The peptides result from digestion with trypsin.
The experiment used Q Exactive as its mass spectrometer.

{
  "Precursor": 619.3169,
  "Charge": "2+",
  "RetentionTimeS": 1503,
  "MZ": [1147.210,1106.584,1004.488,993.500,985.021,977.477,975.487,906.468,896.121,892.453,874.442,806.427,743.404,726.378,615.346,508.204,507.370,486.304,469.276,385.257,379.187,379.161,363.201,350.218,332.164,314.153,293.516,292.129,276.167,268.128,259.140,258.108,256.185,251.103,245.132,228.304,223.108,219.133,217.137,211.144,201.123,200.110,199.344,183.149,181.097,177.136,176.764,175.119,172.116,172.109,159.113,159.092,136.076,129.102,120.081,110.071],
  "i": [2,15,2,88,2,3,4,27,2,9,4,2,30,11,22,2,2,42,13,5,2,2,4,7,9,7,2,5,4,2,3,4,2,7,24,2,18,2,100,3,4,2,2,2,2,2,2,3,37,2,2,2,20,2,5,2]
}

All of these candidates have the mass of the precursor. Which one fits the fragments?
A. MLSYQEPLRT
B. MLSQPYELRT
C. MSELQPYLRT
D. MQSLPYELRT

A; MLSYQEPLRT.

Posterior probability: 99%
Annotation:
  136.076 imm. Y
  183.149 int PL-CO
  201.123 int LS
  211.144 int PL
  217.137 a2
  223.108 int SY-CO
  245.132 b2
  251.103 int SY
  258.108 int QE
  259.140 y2-NH3
  276.167 y2
  292.129 int YQ
  314.153 b3-H2O
  332.164 b3
  363.201 y6-H2O++
  379.161 int SYQ
  469.276 y4-NH3
  486.304 y4
  508.204 int SYQE
  615.346 y5
  726.378 y6-NH3
  743.404 y6
  906.468 y7
  975.487 y8-H2O
  993.500 y8
  1106.584 y9